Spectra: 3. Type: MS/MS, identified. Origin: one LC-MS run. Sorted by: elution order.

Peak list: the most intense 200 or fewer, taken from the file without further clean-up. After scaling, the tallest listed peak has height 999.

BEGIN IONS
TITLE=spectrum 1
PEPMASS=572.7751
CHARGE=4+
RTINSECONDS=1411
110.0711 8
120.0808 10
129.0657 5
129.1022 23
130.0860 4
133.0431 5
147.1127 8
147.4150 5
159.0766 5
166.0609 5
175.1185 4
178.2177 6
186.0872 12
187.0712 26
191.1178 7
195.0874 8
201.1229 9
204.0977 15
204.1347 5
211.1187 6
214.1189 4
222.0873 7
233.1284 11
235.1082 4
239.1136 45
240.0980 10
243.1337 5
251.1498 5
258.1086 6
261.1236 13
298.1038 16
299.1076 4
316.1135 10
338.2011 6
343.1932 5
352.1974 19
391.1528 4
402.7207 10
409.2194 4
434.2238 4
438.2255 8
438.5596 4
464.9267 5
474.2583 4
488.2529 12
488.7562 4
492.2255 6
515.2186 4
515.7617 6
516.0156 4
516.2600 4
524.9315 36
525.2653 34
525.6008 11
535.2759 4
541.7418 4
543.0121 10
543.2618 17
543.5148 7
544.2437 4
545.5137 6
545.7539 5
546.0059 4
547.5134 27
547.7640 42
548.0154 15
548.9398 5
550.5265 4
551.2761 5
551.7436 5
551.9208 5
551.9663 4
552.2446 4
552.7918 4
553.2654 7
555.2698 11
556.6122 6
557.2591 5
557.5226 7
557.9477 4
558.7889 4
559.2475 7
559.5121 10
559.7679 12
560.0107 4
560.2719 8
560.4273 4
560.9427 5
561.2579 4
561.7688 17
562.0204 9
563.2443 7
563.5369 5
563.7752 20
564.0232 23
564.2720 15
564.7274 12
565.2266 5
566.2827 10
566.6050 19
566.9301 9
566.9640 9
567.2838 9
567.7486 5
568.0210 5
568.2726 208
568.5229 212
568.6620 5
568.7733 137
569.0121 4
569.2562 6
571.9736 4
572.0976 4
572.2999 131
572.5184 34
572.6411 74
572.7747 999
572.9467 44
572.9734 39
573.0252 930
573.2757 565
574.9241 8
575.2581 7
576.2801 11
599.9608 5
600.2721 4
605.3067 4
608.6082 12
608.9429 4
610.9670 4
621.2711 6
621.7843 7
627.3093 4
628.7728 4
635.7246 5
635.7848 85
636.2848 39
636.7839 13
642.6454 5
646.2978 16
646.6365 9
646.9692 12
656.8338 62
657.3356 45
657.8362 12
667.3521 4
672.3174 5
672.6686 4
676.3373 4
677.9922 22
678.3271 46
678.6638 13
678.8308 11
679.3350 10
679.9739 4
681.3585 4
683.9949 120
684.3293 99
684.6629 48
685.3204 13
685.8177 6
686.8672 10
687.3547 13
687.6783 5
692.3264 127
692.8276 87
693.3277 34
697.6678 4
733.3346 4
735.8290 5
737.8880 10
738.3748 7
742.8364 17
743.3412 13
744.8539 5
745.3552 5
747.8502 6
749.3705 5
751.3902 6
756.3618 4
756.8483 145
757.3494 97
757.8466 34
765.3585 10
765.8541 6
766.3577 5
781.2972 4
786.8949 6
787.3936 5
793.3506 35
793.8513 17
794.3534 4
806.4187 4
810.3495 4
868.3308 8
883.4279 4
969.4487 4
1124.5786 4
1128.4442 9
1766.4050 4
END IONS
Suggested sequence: THLLTHTDIKPYSC(+57.02)EQC(+57.02)GK
Est. probability: 0.99
Formula: C97H154N28O32S2
Fragment ions: 110.07 (imm(H)), 129.10 (y1-18), 130.09 (y1-17), 133.04 (imm(C(cam))), 147.11 (y1), 204.13 (y2), 211.12 (a2), 239.11 (b2), 343.19 (b6-18^2), 352.20 (b3), 391.15 (y6^2), 402.72 (b7^2), 474.26 (b12^3), 492.23 (y4), 547.51 (y18^4), 547.76 (y18^4+i), 548.02 (y18^4+2i), 556.61 (b14^3), 564.73 (y9^2), 565.23 (y9^2+i), 568.27 (precursor-18^4), 568.52 (precursor-17^4), 568.77 (precursor-17^4+i), 572.77 (precursor^4), 573.03 (precursor^4+i), 573.28 (precursor^4+2i), 574.92 (y14^3), 575.26 (y14^3+i), 608.61 (y15^3), 608.94 (y15^3+i), 621.27 (y5), 628.77 (y10^2), 646.30 (y16^3), 646.64 (y16^3+i), 646.97 (y16^3+2i), 683.99 (y17^3), 684.33 (y17^3+i), 684.66 (y17^3+2i), 685.32 (y11^2), 685.82 (y11^2+i), 742.84 (y12^2), 743.34 (y12^2+i), 781.30 (y6), 793.35 (y13^2), 793.85 (y13^2+i), 794.35 (y13^2+2i), 868.33 (y7), 1128.44 (y9)

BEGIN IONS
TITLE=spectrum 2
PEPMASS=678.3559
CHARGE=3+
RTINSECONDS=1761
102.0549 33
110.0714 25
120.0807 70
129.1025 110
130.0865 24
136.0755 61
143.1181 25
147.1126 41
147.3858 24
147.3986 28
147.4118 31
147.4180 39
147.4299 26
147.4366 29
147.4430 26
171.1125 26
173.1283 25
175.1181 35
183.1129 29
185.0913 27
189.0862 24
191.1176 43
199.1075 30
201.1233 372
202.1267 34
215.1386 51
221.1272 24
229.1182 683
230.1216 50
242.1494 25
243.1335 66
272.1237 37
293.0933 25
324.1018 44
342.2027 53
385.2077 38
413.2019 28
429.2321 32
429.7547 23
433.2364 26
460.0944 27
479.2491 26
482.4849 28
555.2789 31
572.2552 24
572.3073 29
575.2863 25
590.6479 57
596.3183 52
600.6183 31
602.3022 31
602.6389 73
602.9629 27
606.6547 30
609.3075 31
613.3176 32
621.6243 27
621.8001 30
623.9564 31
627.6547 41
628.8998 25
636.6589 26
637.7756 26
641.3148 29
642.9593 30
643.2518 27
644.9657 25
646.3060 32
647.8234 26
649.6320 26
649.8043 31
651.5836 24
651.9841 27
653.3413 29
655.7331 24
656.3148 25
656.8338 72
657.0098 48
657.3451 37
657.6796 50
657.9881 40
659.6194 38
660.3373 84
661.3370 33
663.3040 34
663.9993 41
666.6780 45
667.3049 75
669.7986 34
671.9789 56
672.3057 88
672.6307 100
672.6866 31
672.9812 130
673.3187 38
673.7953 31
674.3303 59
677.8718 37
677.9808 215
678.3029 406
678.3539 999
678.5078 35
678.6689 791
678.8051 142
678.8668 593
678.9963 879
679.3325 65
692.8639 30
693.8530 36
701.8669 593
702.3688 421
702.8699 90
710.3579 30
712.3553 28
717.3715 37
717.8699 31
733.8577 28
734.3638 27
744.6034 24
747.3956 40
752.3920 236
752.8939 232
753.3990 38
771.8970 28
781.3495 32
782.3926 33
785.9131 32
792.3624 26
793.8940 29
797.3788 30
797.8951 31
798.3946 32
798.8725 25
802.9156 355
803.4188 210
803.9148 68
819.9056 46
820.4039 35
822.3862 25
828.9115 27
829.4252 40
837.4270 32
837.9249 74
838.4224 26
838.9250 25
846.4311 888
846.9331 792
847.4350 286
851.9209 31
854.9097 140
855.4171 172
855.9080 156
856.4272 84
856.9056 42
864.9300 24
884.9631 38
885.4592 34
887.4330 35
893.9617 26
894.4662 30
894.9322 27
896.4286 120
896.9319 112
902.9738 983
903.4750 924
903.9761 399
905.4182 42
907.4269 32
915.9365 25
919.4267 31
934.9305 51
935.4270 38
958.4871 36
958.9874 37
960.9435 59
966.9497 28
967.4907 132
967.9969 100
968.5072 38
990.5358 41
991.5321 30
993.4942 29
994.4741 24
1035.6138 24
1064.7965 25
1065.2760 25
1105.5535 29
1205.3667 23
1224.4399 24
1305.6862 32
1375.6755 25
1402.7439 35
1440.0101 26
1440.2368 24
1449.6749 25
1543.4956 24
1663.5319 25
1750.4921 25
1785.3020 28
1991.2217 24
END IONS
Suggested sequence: VEISTTPSLDSSTQRGINK
Est. probability: 0.99
Formula: C84H145N25O33
Fragment ions: 102.05 (imm(E)), 129.10 (y1-18), 130.09 (y1-17), 143.12 (int(GI-28)), 147.11 (y1), 171.11 (int(GI)), 185.09 (int(PS)), 189.09 (int(ST)), 199.11 (int(TP)), 201.12 (a2), 202.13 (a2+i), 215.14 (int(EI-28)), 229.12 (b2), 230.12 (b2+i), 243.13 (int(EI)), 342.20 (b3), 413.20 (int(PSLD)), 429.23 (b4), 613.32 (b6-18), 653.34 (y12^2), 678.35 (precursor^3), 692.86 (y13-18^2), 701.87 (y13^2), 702.37 (y13^2+i), 702.87 (y13^2+2i), 752.39 (y14^2), 752.89 (y14^2+i), 753.40 (y14^2+2i), 802.92 (y15^2), 803.42 (y15^2+i), 803.91 (y15^2+2i), 837.43 (y16-18^2), 837.92 (y16-17^2), 838.42 (y16-17^2+i), 838.93 (y16-17^2+2i), 846.43 (y16^2), 846.93 (y16^2+i), 847.44 (y16^2+2i), 893.96 (y17-18^2), 894.47 (y17-18^2+i), 902.97 (y17^2), 903.48 (y17^2+i), 903.98 (y17^2+2i), 958.49 (y18-18^2), 958.99 (y18-18^2+i), 967.49 (y18^2), 968.00 (y18^2+i), 968.51 (y18^2+2i), 990.54 (y9), 991.53 (y9+i), 1105.55 (y10), 1305.69 (y12)

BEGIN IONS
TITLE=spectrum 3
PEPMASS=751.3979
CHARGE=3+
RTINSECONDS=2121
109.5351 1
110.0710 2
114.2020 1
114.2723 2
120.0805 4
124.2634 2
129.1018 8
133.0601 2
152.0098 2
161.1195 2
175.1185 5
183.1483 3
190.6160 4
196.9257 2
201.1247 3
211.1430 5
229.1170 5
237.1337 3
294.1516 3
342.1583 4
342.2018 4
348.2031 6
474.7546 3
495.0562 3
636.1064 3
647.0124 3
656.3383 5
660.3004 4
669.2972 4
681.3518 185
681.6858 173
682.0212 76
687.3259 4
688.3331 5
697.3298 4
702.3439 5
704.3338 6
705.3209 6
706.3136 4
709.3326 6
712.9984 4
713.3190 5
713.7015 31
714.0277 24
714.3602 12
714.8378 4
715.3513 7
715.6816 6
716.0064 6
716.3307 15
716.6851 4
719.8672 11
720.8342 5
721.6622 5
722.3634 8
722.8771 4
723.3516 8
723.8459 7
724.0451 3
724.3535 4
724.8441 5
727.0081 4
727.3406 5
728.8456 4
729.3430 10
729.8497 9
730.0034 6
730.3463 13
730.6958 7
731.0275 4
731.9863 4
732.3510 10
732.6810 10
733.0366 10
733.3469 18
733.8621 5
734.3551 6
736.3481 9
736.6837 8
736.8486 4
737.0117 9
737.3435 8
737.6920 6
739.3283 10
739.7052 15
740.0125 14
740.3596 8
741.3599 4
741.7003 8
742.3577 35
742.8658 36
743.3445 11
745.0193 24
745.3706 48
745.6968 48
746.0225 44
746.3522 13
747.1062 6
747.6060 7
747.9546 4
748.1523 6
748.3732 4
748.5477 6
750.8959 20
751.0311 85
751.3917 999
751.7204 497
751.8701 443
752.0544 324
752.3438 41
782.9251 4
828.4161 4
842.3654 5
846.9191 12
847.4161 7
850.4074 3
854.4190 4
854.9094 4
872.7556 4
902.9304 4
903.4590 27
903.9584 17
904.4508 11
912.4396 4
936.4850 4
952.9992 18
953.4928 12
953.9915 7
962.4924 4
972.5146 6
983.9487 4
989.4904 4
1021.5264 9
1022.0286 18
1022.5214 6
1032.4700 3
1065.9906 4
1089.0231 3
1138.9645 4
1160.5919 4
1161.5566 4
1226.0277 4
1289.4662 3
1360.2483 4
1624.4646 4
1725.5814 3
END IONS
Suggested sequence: LPHVLSSIAEEEHHLEKQR
Est. probability: 0.90
Formula: C98H158N30O31
Fragment ions: 110.07 (imm(H)), 175.12 (y1), 183.15 (a2), 211.14 (b2), 348.20 (b3), 681.35 (y17^3), 681.69 (y17^3+i), 682.02 (y17^3+2i), 713.70 (y18^3), 846.92 (y14^2), 847.42 (y14^2+i), 903.46 (y15^2), 903.96 (y15^2+i), 953.00 (y16^2), 953.49 (y16^2+i), 953.99 (y16^2+2i), 1021.53 (y17^2), 1022.03 (y17^2+i), 1022.52 (y17^2+2i)

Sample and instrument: Sample conditions: run type: standard. MS2 fragmentation method: HCD. These are synthetic peptides, not a digest.